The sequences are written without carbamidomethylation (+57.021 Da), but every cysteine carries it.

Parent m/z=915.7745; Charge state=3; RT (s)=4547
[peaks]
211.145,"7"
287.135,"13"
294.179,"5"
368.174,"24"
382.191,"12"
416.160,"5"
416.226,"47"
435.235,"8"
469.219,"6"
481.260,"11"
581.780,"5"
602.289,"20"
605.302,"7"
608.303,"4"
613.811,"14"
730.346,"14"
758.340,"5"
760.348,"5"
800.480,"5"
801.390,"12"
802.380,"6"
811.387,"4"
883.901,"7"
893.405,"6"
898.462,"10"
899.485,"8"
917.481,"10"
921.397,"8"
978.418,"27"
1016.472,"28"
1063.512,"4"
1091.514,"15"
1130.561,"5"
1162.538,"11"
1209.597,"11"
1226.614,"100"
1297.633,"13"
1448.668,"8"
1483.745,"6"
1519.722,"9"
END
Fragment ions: 211.145 = int PL, 287.135 = int TGQ, 382.191 = b3, 416.226 = y4, 469.219 = b4, 581.780 = b11++, 602.289 = y6, 605.302 = y12-NH3++, 613.811 = y12++, 730.346 = y7, 758.340 = b7, 760.348 = b15++, 801.390 = y8, 893.405 = a8, 921.397 = b8, 978.418 = b9, 1016.472 = y10, 1063.512 = b21-H2O++, 1091.514 = b10, 1162.538 = b11, 1209.597 = y12-NH3, 1226.614 = y12, 1297.633 = y13, 1448.668 = b14, 1519.722 = b15
Suggested sequence: MIHSMTGYGLATGQAPLTNAQGEPSGR
Assignment confidence: firm
Calculated monoisotopic mass: 2744.3010 Da
Mass error: +0.2 ppm
Backbone bonds with an ion: 14 of 26
Measured neutral mass: 2744.302 Da
Order not fixed by the main ion series: M1-H3, M5-G7, T12-Q14, P16-L17, T18-N19, G22-E23, P24-R27

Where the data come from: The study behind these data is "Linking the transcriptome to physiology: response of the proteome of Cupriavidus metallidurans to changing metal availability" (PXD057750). Taxonomy: Cupriavidus metallidurans CH34. The sample: medium: Tris-buffered mineral salt medium with sodium gluconate. Digestion: trypsin. Note that the data were acquired on Orbitrap Exploris 480 with HCD fragmentation.